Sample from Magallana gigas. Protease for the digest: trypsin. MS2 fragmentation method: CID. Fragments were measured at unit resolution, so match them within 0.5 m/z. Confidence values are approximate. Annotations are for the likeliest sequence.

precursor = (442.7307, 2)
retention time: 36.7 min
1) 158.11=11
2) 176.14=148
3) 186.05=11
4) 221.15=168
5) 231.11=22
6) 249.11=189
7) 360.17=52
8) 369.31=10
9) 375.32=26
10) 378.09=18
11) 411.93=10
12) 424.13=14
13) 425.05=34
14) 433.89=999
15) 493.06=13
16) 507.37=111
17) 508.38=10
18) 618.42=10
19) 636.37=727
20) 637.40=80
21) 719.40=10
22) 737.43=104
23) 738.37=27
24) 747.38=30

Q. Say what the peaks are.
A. 221.15 [a2], 231.11 [b2-H2O], 249.11 [b2], 433.89 [parent-H2O 2+], 507.37 [y4], 508.38 [y4 M+1], 636.37 [y5], 637.40 [y5 M+1], 719.40 [y6-H2O], 737.43 [y6], 738.37 [b6]

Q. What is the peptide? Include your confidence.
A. FTEFNVK - 99%